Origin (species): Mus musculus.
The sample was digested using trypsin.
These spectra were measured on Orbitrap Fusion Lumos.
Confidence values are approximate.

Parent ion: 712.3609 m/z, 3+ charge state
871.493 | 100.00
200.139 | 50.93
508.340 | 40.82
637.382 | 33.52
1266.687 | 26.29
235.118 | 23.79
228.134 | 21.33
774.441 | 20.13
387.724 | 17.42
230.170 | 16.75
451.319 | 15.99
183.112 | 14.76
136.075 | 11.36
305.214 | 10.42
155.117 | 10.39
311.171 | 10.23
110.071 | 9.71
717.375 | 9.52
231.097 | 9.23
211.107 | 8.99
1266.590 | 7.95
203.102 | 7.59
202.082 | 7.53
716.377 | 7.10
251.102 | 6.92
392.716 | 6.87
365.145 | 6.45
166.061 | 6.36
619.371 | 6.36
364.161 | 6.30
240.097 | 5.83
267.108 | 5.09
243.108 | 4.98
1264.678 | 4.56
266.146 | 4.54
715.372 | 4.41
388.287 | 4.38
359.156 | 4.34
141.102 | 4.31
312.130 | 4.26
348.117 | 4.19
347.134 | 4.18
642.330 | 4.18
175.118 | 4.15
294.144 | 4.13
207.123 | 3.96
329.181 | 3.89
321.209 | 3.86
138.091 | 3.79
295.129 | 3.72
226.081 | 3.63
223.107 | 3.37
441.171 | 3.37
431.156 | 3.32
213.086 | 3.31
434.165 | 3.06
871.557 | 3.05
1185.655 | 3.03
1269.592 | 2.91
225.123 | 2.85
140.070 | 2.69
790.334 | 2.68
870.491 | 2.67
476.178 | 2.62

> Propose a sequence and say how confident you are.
{"NLTEQNSYSNIPHEGK(+304.21)": "99%"}

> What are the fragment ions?
110.071 -> Imm-H; 136.075 -> Imm-Y; 200.139 -> a2; 202.082 -> int(NS); 203.102 -> int(TE-CO); 207.123 -> int(PH-CO); 211.107 -> b2-NH3; 213.086 -> int(TE-H2O); 223.107 -> int(SY-CO); 228.134 -> b2; 231.097 -> int(TE); 235.118 -> int(PH); 243.108 -> int(QN); 251.102 -> int(SY); 267.108 -> int(HE); 305.214 -> cleaved tag; 311.171 -> b3-H2O; 329.181 -> b3; 347.134 -> int(NSY-H2O); 359.156 -> int(TEQ); 364.161 -> int(PHE); 365.145 -> int(NSY); 387.724 -> y4++; 451.319 -> y1; 508.340 -> y2; 619.371 -> y3-H2O; 637.382 -> y3; 774.441 -> y4; 871.493 -> y5; 1185.655 -> y8

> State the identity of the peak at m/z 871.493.
The ion observed at m/z 871.493 is y5. It represents the last 5 residues (PHEGK), charge 1+.